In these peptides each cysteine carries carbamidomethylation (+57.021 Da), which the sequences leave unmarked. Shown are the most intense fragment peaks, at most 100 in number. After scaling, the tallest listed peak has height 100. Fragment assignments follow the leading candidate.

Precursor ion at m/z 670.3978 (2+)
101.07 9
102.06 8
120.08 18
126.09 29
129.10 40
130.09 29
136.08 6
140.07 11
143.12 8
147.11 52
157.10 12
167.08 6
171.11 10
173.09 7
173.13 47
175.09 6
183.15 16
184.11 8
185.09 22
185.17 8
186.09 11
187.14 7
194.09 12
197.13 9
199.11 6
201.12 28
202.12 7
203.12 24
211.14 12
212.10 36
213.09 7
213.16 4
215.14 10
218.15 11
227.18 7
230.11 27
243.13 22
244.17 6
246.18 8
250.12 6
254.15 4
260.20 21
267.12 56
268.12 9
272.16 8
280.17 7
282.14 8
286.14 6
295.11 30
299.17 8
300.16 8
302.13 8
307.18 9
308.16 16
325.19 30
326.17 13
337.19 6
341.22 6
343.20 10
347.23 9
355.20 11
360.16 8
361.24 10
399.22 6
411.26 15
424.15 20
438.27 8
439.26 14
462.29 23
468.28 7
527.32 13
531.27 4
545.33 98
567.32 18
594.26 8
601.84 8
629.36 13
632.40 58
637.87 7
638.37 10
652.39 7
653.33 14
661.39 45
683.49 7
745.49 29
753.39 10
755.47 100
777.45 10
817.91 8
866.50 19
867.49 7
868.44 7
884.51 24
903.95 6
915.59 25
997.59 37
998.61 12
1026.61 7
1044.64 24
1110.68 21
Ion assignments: 147.11 (y1 +K) | 260.20 (y2 +L) | 347.23 (y3 +S) | 545.33 (y5 +PT) | 755.47 (y7 +PI) | 884.51 (y8 +E) | 997.59 (y9 +L) | 1110.68 (y10 +I) | 230.11 (b2 +QT) | 343.20 (b3 +I) | 129.10 (y1-H2O) | 130.09 (y1-NH3) | 527.32 (y5-H2O) | 866.50 (y8-H2O) | 867.49 (y8-NH3) | 212.10 (b2-H2O) | 213.09 (b2-NH3) | 325.19 (b3-H2O) | 326.17 (b3-NH3) | 438.27 (b4-H2O) | 439.26 (b4-NH3) | 567.32 (b5-H2O) | 777.45 (b7-H2O) | 101.07 (a1) | 202.12 (a2) | 661.39 (p-H2O(2+)) | 286.14 (int. PTS) | 399.22 (int. IPTS) | 102.06 (imm(E))
Best candidate: QTILEPIPTSLK - high, 99%
Modified residues: none
Calculated mass: 1338.7759 Da
Precursor mass error: +3.9 ppm
Matched intensity: 44%
Species: Homo sapiens
Observed mass: 1338.781 Da

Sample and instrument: This one is from Homo sapiens. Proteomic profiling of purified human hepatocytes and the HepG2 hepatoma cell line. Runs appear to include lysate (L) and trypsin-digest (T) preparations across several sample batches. Conditions of this sample: method: Q Exactive, LC-MS/MS. Peptides were produced with trypsin as the protease. Fragmentation | HCD.